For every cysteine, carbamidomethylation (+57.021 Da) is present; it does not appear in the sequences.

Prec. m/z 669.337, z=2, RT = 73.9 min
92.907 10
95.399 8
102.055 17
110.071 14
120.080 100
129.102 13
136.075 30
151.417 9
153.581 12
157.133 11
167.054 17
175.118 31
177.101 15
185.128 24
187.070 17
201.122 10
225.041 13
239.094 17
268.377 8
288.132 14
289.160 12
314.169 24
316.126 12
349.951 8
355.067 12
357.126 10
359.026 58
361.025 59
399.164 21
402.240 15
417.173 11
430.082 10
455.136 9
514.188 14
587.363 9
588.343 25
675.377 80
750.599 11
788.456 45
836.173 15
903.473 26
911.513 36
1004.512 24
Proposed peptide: EGFTDISSVLNR, confident, 99%
Modified residues: none
Calculated mass: 1336.6623 Da
Backbone bonds with an ion: 8 of 11
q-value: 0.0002
Protein match: Putative Transcriptional regulator, Crp/Fnr family (NITMOv2_3277, A0A0K2GFD1)
Precursor neutral mass: 1336.659 Da
Stretches of unproven order: E1-G2, F3-T4, S8-V9
Annotated peaks:
92.907 10 unknown
95.399 8 unknown
102.055 17 a1
110.071 14 unknown
120.080 100 immonium F
129.102 13 unknown
136.075 30 unknown
151.417 9 unknown
153.581 12 unknown
157.133 11 unknown
167.054 17 unknown
175.118 31 y1
177.101 15 unknown
185.128 24 unknown
187.070 17 b2
201.122 10 int. IS
225.041 13 unknown
239.094 17 unknown
268.377 8 unknown
288.132 14 unknown
289.160 12 y2
314.169 24 unknown
316.126 12 b3-18
349.951 8 unknown
355.067 12 unknown
357.126 10 unknown
359.026 58 unknown
361.025 59 unknown
399.164 21 unknown
402.240 15 y3
417.173 11 b4-18
430.082 10 unknown
455.136 9 unknown
514.188 14 unknown
587.363 9 unknown
588.343 25 y5
675.377 80 y6
750.599 11 unknown
788.456 45 y7
836.173 15 unknown
903.473 26 y8
911.513 36 unknown
1004.512 24 unknown

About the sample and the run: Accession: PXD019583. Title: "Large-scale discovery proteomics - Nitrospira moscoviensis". The sample originates from Nitrospira moscoviensis. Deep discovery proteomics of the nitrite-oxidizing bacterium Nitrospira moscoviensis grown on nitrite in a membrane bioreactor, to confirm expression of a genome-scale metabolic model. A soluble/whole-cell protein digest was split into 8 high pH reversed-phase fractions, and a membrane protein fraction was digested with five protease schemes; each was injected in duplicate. Conditions of this sample: run type: fraction series; strain: M-1; genome: NZ_CP011801.1; material: cells; medium: NOB mineral salts medium with nitrite; setting: membrane bioreactor, steady state; extract: soluble protein fraction, high pH reversed-phase fractionated; fraction: high pH fraction 5. Peptides were generated by digestion with trypsin. For these measurements the instrument was Q Exactive.